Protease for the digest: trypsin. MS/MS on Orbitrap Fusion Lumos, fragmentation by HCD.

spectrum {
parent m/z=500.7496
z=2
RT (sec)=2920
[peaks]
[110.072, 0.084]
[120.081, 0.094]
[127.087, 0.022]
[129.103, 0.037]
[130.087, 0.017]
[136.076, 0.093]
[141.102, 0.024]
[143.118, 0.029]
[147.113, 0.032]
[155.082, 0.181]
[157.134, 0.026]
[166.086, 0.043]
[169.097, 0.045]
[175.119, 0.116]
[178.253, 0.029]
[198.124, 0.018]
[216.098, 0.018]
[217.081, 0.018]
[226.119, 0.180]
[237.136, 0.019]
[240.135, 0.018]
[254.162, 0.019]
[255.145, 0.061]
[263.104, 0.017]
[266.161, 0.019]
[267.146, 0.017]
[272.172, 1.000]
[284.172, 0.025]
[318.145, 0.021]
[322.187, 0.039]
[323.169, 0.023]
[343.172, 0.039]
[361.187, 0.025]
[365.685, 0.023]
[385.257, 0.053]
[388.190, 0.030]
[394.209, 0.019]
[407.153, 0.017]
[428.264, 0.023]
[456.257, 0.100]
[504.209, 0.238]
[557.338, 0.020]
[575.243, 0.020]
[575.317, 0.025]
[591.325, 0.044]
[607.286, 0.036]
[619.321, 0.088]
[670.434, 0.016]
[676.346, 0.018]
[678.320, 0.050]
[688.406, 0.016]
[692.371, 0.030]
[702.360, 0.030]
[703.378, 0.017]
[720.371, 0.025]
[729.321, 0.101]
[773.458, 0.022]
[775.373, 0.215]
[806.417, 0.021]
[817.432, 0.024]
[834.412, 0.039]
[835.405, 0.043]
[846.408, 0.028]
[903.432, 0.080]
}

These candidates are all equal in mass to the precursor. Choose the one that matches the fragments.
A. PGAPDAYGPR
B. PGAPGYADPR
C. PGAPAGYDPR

The answer is C, PGAPAGYDPR. Matching the b and y ions to the spectrum gives 11 for A, 11 for B and 13 for C.

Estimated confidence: 0.90
Assigned peaks: 127.09 [a2] | 136.08 [Y immonium] | 141.10 [internal AP-28] | 155.08 [b2] | 169.10 [internal AP] | 175.12 [y1] | 198.12 [a3] | 226.12 [b3] | 240.14 [internal APA] | 254.16 [y2-18] | 255.15 [y2-17] | 272.17 [y2] | 323.17 [b4] | 388.19 [y7(2+)] | 394.21 [b5] | 407.15 [internal AGYD] | 504.21 [internal PAGYD] | 607.29 [y5] | 678.32 [y6] | 729.32 [b8] | 775.37 [y7] | 846.41 [y8] | 903.43 [y9]